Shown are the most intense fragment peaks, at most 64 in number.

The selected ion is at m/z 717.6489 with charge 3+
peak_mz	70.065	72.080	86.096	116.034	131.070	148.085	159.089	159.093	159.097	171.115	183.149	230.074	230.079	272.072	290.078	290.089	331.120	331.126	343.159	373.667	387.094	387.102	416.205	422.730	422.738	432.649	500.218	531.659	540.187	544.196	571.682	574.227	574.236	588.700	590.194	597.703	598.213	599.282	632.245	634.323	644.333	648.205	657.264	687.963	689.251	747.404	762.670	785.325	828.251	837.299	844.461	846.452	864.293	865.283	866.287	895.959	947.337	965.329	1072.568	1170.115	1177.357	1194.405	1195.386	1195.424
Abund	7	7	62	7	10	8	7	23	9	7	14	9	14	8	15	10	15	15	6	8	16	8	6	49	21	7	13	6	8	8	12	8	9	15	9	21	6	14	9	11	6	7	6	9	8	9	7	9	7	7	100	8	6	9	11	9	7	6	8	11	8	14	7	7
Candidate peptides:
- EC(+57.02)DTDGWTNDIPIC(+57.02)EVVK [0.90]
Calculated monoisotopic mass: 2149.9296 Da; Precursor error: -2.2 ppm; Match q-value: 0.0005; From protein: Complement factor H (CFH, P08603); Location: 128-145; Neutral mass: 2149.925 Da; Order not shown by the fragments: E1-C2, D3-W7, C14-K18
Marked peaks:
m/z 634.323: y5
m/z 747.404: y6
m/z 844.461: y7
m/z 422.730: y7(2+)
m/z 1072.568: y9
m/z 644.333: y11(2+)
m/z 290.078: b2
m/z 864.293: b7
m/z 965.329: b8
m/z 1194.405: b10
m/z 272.072: b2-H2O
m/z 387.094: b3-H2O
m/z 1177.357: b10-NH3
m/z 230.079: int(ND)
m/z 331.126: int(TND)
m/z 343.159: int(NDI)
m/z 500.218: int(PIC(+57.02)E)
m/z 599.282: int(PIC(+57.02)EV)
m/z 70.065: immonium P
m/z 72.080: immonium V
m/z 86.096: immonium L/I
m/z 159.093: immonium W

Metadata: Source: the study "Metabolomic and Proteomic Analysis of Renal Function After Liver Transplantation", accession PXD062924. The sample was prepared from Homo sapiens. Experimental condition: run type: pooled QC; method: iterative MS/MS, 8 µl injection, HSA/immunoglobulin depleted. The proteins had been digested by trypsin. Tandem mass spectra were obtained by CID.